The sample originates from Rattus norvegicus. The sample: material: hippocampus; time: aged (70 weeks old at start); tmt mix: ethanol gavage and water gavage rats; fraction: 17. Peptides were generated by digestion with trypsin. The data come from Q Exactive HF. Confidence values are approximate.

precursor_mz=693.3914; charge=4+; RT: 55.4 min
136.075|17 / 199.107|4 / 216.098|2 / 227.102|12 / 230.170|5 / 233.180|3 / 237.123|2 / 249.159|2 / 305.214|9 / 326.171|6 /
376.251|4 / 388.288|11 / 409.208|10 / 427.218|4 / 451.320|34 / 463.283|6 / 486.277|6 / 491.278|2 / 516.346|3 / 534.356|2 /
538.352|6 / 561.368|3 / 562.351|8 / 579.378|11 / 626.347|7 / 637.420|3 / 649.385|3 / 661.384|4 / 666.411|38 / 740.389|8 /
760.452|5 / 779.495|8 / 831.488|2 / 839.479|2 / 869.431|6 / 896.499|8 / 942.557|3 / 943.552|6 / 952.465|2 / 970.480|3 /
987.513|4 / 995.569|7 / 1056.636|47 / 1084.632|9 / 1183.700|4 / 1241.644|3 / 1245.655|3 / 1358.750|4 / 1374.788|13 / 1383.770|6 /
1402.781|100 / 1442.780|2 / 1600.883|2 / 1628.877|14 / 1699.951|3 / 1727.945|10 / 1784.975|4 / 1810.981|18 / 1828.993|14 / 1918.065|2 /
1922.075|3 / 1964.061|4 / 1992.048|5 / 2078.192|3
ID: [TMTpro]-ASYNETK[TMTpro]PEVTYISQK[TMTpro]
Estimated confidence: secure, 99%
Elemental formula: C106[13C]21H203N23[15N]6O38; Calculated mass: 2769.5370 Da; Precursor error: -0.2 ppm; Matched intensity: 69%; Bonds covered: 14 of 15; Residues the ladder does not order: P8-E9
Fragment matches: {"Y immonium": 136.075, "PE-CO internal": 199.107, "SQ internal": 216.098, "PE internal": 227.102, "cleaved tag": 305.214, "PEV internal": 326.171, "b1": 376.251, "PEVT internal": 427.218, "y1": 451.320, "b2": 463.283, "TK[TMTpro]-H2O internal": 516.346, "TK[TMTpro] internal": 534.356, "y2-H2O": 561.368, "y2-NH3": 562.351, "y2": 579.378, "b3": 626.347, "y3-NH3": 649.385, "y3": 666.411, "b4": 740.389, "ETK[TMTpro]P internal": 760.452, "y4": 779.495, "b5": 869.431, "y5": 942.557, "b6-H2O": 952.465, "b6": 970.480, "a7": 1374.788, "b7": 1402.781, "a9": 1600.883, "b9": 1628.877, "a10": 1699.951, "b10": 1727.945, "b11-H2O": 1810.981, "b11": 1828.993, "a12": 1964.061, "b12": 1992.048}